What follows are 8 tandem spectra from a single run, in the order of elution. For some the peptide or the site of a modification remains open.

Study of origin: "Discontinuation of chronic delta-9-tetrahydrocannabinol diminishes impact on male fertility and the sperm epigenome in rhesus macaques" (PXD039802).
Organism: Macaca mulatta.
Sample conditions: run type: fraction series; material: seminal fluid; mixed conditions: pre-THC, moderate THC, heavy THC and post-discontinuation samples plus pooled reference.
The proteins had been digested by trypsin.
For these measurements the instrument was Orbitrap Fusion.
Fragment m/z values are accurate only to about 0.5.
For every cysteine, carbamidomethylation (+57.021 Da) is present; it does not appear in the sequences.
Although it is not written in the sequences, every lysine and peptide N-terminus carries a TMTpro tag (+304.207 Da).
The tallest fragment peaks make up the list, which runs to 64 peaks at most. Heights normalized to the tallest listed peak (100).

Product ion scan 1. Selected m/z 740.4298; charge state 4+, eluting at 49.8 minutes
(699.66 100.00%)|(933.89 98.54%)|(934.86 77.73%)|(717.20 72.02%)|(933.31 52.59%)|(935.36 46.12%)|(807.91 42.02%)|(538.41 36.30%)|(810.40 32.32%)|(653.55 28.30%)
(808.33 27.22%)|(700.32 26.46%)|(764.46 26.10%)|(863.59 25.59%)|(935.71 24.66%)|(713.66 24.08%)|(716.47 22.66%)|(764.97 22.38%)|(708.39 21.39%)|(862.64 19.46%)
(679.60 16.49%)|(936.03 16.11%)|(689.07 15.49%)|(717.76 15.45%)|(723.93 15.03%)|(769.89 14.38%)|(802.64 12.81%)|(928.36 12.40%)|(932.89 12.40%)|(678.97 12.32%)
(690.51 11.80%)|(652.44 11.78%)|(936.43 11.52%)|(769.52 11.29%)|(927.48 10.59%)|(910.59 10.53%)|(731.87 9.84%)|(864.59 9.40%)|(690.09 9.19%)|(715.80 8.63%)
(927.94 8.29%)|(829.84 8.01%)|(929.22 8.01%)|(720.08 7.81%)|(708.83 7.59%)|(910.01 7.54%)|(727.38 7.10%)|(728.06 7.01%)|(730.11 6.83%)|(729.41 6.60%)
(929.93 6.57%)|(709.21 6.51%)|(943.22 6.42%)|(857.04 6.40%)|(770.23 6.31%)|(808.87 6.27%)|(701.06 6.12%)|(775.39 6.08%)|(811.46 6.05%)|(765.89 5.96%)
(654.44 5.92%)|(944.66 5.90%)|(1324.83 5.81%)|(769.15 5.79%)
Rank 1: ECTDLKGN(deam)KHPINSK
Posterior probability: 0.85
Modified residues: deamidation on N8 | Molecular formula: C104[13C]28H220N26[15N]8O38S | Explained intensity: 18% | Bonds covered: 7 of 14 | Measured neutral mass: 2957.690 Da | Residues the ladder does not order: E1-D4, G7-N8, K9-H10, P11-I12, S14-K15
Marked peaks:
y2	538.41
y3	652.44
y10^3	679.60
y7^2	716.47
b8^2	764.46
y9^2	802.64
b13^3	807.91
b4	810.40
b4 13C	811.46
y5	862.64

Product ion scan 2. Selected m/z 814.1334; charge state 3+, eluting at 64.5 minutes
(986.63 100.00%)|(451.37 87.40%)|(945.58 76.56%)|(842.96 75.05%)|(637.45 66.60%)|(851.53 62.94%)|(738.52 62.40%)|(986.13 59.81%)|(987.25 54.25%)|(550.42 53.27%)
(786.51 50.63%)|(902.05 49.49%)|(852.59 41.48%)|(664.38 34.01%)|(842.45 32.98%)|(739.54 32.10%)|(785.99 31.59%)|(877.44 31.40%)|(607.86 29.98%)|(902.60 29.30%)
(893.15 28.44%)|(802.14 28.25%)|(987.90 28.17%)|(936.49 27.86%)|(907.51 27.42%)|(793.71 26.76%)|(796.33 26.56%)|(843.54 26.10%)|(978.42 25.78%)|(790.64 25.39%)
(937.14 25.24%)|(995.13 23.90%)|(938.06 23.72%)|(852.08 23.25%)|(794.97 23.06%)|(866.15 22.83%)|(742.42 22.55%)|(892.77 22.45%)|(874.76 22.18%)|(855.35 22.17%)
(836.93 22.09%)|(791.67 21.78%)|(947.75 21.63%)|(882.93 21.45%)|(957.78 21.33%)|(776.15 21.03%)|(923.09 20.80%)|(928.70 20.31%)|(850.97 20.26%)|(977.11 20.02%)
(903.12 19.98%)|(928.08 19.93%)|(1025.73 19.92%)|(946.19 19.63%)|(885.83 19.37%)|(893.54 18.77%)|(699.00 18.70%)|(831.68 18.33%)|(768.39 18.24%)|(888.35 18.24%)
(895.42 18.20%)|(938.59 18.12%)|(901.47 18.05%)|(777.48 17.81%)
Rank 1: SLHQQSTQLSSSLTSVK selected as M+1
Posterior probability: 0.99
Modified residues: only the fixed ones | Molecular formula: C92[13C]14H181N25[15N]4O35 | Explained intensity: 31% | Bonds covered: 9 of 16 | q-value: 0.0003 | Measured neutral mass: 2439.378 Da (M+1 peak) | Residues the ladder does not order: S1-Q8
Marked peaks:
y1	451.37
y2	550.42
b8^2	607.86
y3	637.45
b9^2	664.38
y4	738.52
y4 13C	739.54
b12^2	794.97
y5	851.53
b14^2	902.05
y6	938.59
b15^2	945.58
b16^2	995.13
y7	1025.73

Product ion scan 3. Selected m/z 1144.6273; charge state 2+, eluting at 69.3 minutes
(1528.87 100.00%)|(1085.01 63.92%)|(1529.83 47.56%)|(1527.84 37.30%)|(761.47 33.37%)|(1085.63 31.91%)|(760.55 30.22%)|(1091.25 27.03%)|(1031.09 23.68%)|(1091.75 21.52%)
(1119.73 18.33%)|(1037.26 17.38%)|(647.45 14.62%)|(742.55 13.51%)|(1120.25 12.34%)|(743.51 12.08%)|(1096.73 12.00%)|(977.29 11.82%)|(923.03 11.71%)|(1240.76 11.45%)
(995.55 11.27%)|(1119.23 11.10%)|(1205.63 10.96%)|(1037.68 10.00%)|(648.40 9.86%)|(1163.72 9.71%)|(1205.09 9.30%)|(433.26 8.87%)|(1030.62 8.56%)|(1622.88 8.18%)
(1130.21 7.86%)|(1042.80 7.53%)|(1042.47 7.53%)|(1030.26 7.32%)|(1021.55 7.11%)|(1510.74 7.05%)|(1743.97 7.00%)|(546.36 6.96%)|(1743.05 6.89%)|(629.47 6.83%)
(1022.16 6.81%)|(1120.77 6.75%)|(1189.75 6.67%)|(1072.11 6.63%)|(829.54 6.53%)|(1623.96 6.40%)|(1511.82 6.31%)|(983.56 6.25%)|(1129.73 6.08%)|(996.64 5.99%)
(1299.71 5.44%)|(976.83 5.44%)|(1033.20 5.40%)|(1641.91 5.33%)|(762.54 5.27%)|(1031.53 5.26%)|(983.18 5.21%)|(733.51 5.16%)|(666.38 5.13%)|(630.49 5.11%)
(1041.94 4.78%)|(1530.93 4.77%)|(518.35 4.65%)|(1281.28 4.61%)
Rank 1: QITIPSQEQEYSQK selected as M+1
Posterior probability: 0.25
Next best: QITIPSQEQ(deam)EYSQK [0.15]; QITIPSQ(deam)EQEYSQK [0.10]
Measured neutral mass: 2287.240 Da (M+1 peak)
Marked peaks for the leading candidate:
b1	433.26
a2	518.35
b2	546.36
b3-H2O	629.47
b3	647.45
y3	666.38
b4-H2O	742.55
b4	760.55
y10-NH3	1510.74
y10-NH3 13C	1511.82
y10	1527.84
y11-H2O	1622.88

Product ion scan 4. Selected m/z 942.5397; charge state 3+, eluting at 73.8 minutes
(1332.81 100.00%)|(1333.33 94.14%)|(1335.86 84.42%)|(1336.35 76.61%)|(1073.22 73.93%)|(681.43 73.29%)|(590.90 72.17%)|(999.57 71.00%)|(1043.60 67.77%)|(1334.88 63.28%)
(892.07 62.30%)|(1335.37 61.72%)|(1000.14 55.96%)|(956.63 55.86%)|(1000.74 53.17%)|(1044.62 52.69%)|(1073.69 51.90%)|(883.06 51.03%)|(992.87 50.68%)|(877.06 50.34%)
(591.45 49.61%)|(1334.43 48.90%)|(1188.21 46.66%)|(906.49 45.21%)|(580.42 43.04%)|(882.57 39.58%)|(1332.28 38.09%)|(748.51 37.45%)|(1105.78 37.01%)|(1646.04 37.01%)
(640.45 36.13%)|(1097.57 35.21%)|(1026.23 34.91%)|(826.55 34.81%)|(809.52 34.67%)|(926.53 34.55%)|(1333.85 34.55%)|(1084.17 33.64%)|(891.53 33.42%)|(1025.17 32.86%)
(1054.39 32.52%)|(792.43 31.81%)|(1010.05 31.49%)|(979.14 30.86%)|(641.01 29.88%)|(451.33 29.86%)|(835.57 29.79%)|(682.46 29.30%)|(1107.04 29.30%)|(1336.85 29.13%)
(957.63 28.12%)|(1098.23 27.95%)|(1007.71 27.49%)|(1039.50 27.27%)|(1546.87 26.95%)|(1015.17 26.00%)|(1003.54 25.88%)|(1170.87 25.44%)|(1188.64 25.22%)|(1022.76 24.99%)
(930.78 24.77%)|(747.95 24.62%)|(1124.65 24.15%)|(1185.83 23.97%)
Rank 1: SIQKDVSQSSLSFQTEK selected as M+1
Posterior probability: 0.40
Next best: SIQKDVSQ(deam)SSLSFQTEK [0.35]; SIQ(deam)KDVSQSSLSFQTEK [0.10]
Measured neutral mass: 2824.597 Da (M+1 peak)
Marked peaks for the leading candidate:
y1	451.33
y2	580.42
b5^2	590.90
b6^2	640.45
y3	681.43
y3 13C	682.46
b8^2	747.95
y4	809.52
b11^2	891.53
y5	956.63
y5 13C	957.63
y6	1043.60
y6 13C	1044.62

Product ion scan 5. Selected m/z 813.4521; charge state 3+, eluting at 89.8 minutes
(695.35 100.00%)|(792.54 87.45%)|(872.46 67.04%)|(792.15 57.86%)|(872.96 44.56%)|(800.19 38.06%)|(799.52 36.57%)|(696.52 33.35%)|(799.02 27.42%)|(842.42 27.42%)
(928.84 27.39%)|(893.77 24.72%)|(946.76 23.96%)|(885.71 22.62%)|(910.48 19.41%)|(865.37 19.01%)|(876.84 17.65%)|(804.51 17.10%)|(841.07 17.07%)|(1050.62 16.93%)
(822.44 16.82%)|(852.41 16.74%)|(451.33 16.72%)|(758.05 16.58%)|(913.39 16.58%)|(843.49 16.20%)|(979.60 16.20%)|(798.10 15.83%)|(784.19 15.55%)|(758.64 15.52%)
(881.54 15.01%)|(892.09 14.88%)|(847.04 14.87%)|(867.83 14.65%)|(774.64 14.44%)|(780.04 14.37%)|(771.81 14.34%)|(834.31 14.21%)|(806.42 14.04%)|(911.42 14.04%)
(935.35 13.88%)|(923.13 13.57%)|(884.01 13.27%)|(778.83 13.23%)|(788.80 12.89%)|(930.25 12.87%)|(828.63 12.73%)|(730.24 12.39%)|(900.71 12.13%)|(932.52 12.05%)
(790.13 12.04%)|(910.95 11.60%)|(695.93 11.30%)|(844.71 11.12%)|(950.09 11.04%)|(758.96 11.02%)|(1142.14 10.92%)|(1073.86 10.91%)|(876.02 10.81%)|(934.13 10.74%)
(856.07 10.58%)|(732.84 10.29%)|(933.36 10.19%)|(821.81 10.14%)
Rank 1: M(ox)LEQPEIQVAHFPFK
Posterior probability: 0.99
Modified residues: oxidation on M1 | Molecular formula: C101[13C]14H178N22[15N]4O29S | Explained intensity: 24% | Bonds covered: 7 of 14 | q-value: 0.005 | Measured neutral mass: 2437.334 Da | Cleavage: one end was not made by the enzyme | Residues the ladder does not order: M1-Q4, P5-E6, I7-V9, P13-F14
Marked peaks:
y1	451.33
y3	695.35
y9^2	695.93
b11^2	799.02
b4	822.44
y4	842.42
y4 13C	843.49
b12^2	872.46
y5	979.60
y6	1050.62

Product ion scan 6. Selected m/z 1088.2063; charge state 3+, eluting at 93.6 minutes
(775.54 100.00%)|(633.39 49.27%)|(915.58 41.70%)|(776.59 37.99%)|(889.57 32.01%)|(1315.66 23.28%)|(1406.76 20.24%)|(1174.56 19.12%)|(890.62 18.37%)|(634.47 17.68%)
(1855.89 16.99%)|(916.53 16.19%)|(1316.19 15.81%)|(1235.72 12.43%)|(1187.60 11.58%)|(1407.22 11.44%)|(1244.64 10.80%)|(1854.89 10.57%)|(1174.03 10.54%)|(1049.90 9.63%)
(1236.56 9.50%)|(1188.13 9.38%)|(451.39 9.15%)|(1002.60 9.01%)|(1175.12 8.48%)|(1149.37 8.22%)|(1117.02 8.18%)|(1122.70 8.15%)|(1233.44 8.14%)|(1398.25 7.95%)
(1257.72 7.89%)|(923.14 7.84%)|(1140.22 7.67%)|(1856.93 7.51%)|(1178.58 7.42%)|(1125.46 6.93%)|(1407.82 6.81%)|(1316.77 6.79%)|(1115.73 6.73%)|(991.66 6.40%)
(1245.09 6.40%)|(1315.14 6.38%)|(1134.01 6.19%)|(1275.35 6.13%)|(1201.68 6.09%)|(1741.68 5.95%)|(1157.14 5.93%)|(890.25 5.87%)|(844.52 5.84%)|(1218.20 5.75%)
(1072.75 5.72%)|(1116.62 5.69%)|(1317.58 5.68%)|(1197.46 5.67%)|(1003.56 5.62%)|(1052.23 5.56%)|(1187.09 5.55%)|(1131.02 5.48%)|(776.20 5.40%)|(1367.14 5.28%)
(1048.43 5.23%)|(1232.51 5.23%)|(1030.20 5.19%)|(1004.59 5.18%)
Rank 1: NLTPNAPN(deam)MCGM(ox)YCSDLLNPNLK
Posterior probability: 0.35
Next best: NLTPN(deam)APNMCGM(ox)YCSDLLNPNLK [0.10]; N(deam)LTPNAPNMCGM(ox)YCSDLLNPNLK [0.05]; NLTPNAPNMCGM(ox)YCSDLLN(deam)PNLK [0.05]
Measured neutral mass: 3261.597 Da
Marked peaks for the leading candidate:
y1	451.39
b3	633.39
b3 13C	634.47
y4	775.54
b5	844.52
y5	889.57
b6	915.58
b6 13C	916.53
y13^2	923.14
y6	1002.60
y6 13C	1003.56
y7	1115.73
y7 13C	1116.62
y16-H2O^2	1117.02
b17^2	1131.02
y17^2	1174.56
b18-H2O^2	1178.58
b18^2	1187.60
b19-H2O^2	1235.72
b19^2	1244.64
y20^2	1315.66
b22^2	1406.76

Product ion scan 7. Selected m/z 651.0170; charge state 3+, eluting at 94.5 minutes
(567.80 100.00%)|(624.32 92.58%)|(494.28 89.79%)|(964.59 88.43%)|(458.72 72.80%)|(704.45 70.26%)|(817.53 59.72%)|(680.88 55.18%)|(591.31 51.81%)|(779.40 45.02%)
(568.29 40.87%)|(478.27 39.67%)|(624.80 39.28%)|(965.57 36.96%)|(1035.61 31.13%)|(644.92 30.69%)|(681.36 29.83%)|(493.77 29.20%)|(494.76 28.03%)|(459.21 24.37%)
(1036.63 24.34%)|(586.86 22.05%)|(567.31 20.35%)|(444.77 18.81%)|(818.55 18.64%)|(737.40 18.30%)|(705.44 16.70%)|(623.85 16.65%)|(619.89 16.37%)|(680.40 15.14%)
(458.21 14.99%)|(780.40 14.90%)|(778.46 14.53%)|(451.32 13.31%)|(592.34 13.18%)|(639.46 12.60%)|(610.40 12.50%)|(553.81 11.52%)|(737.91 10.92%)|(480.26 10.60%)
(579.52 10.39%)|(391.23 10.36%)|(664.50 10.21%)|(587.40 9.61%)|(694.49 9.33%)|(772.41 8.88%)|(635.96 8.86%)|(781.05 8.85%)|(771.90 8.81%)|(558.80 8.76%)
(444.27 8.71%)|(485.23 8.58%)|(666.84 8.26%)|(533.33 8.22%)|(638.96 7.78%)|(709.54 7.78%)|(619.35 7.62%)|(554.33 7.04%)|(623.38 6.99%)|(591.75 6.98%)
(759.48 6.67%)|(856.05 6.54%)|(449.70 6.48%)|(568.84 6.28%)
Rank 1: Q(deam)VMDHAFLLLSSER
Posterior probability: 0.98
Modified residues: deamidation on Q1 | Molecular formula: C80[13C]7H140N20[15N]2O26S | Explained intensity: 64% | Bonds covered: 11 of 13 | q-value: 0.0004 | Measured neutral mass: 1950.029 Da | Residues the ladder does not order: S12-R14
Marked peaks:
y3	391.23
b5^2	458.72
y4	478.27
b6^2	494.28
b2	533.33
b7-H2O^2	558.80
b7^2	567.80
y10^2	586.86
y5	591.31
b8^2	624.32
b3	664.50
b9^2	680.88
y6	704.45
y6 13C	705.44
b10^2	737.40
y13^2	759.48
b11-H2O^2	771.90
b4	779.40
b4 13C	780.40
b11^2	781.05
y7	817.53
y7 13C	818.55
y8	964.59
y8 13C	965.57
y9	1035.61
y9 13C	1036.63

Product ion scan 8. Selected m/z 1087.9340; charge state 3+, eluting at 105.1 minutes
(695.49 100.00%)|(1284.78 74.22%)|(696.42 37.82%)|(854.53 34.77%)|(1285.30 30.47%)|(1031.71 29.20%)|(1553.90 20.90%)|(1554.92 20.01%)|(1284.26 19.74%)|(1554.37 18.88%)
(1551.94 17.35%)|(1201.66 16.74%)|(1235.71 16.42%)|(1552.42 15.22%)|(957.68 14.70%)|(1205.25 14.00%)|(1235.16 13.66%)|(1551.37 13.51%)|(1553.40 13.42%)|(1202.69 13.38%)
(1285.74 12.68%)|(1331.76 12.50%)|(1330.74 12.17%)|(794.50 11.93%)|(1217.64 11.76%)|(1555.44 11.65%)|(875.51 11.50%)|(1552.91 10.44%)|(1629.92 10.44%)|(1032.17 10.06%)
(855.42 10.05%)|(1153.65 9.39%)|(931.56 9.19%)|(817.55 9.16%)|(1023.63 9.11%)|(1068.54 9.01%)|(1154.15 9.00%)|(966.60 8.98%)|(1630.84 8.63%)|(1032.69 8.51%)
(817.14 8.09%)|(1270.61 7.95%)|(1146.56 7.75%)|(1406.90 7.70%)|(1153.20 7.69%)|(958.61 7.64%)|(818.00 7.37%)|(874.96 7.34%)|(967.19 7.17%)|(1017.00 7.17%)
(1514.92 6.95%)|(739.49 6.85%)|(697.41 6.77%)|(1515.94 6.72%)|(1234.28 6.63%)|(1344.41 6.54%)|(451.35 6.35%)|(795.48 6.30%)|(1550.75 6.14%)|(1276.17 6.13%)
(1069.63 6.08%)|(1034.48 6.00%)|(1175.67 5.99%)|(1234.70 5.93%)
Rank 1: GTIYDYEAIALNKN(deam)EYVPFK
Posterior probability: 0.60
Next best: GTIYDYEAIALN(deam)KNEYVPFK [0.35]
Measured neutral mass: 3260.780 Da
Marked peaks for the leading candidate:
y1	451.35
y3	695.49
y3 13C	696.42
b4	739.49
y4	794.50
y4 13C	795.48
y8^2	817.55
b5	854.53
b5 13C	855.42
y5	957.68
y5 13C	958.61
y11^2	966.60
b7	1146.56
b15^2	1153.20
y7	1201.66
y7 13C	1202.69
b8	1217.64
b16^2	1234.70
b17^2	1284.26
b9	1330.74
b9 13C	1331.76
b11	1514.92
b11 13C	1515.94